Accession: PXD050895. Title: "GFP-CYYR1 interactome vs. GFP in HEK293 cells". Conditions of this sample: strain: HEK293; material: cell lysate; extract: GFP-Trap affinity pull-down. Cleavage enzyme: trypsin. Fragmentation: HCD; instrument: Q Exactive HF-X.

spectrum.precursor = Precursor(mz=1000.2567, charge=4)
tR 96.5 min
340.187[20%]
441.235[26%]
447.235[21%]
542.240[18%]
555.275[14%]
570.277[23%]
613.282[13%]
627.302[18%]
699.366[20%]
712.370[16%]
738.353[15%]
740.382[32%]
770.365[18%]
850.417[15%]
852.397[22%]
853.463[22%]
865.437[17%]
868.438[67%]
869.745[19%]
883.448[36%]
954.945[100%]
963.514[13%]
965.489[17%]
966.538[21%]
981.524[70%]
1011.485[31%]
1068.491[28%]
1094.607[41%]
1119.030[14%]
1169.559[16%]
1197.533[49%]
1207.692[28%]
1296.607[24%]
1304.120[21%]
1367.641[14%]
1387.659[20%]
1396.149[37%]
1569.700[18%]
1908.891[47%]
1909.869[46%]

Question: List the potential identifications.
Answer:
1) IIPTLEEGLQLPSPTATSQLPLESDAVECLNYQHYK: 99%

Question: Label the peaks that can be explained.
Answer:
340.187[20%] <internal PLE>
441.235[26%] <internal PTLE>
447.235[21%] <y3>
542.240[18%] <?>
555.275[14%] <internal PSPTAT>
570.277[23%] <internal PTLEE>
613.282[13%] <internal PLESDA>
627.302[18%] <internal PTLEEG>
699.366[20%] <?>
712.370[16%] <?>
738.353[15%] <y5>
740.382[32%] <?>
770.365[18%] <?>
850.417[15%] <?>
852.397[22%] <y6>
853.463[22%] <b8>
865.437[17%] <?>
868.438[67%] <?>
869.745[19%] <y23^3+>
883.448[36%] <?>
954.945[100%] <y16^2+>
963.514[13%] <?>
965.489[17%] <y7>
966.538[21%] <b9>
981.524[70%] <?>
1011.485[31%] <y17^2+>
1068.491[28%] <y8>
1094.607[41%] <b10>
1119.030[14%] <y19^2+>
1169.559[16%] <y20^2+>
1197.533[49%] <y9>
1207.692[28%] <b11>
1296.607[24%] <y10>
1304.120[21%] <y23^2+>
1367.641[14%] <y11>
1387.659[20%] <y25-NH3^2+>
1396.149[37%] <y25^2+>
1569.700[18%] <y13>
1908.891[47%] <y16>
1909.869[46%] <?>

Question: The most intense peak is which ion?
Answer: m/z 954.945, ion y16^2+, the last 16 residues (PLESDAVECLNYQHYK), charge 2+.

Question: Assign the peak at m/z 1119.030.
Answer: The signal at m/z 1119.030 corresponds to y19^2+, namely the last 19 residues (SQLPLESDAVECLNYQHYK), charge 2+.

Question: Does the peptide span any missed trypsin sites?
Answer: None present.